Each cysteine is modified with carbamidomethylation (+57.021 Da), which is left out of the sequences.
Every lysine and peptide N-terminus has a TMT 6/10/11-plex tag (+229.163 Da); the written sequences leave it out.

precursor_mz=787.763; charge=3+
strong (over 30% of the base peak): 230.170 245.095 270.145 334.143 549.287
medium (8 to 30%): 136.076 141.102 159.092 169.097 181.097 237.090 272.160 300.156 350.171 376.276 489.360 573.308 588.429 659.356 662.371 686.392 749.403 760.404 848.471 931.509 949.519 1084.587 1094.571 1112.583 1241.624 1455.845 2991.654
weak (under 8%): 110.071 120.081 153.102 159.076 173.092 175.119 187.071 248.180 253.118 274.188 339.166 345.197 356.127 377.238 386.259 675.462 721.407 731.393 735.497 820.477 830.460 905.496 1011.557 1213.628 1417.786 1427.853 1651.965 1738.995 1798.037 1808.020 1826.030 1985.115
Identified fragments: 136.076 is immonium Y | 159.092 is immonium W | 230.170 is whole tag | 253.118 is y2 | 345.197 is b1 | 350.171 is y3 | 573.308 is b3 | 686.392 is b4 | 1011.557 is b7 | 1427.853 is a9 | 1455.845 is b9 | 1651.965 is b11 | 1738.995 is b12 | 1798.037 is a13 | 1808.020 is b13-H2O | 1826.030 is b13
First choice: DVEIPLDSKPVSSWPAY
Confidence: 0.99
Modified residues: only the fixed ones | Molecular formula: C104[13C]8H171N21[15N]2O32 | Calculated monoisotopic mass: 2360.2670 Da | Matched intensity: 21% | Bonds covered: 10 of 16 | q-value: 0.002 | Protein: Laminin subunit alpha-4 (LAMA4, Q16363) | Location: 914-930 | Precursor neutral mass: 2360.267 Da | Termini: one end was not made by the enzyme | Residues whose order the peaks leave open: V2-E3, P5-D7, S8-K9, P10-V11, A16-Y17

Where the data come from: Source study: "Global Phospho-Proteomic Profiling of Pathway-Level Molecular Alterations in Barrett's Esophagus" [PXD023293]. Sample organism: Homo sapiens. Experimental condition: material: esophageal biopsy; multiplexed: Barrett's esophagus, paired adjacent normal and non-Barrett's control biopsies. Enzymatic digestion was performed using trypsin. Acquired on Q Exactive HF-X. The peak lists were processed by MaxQuant, which moves fragments of known charge to their 1+ m/z.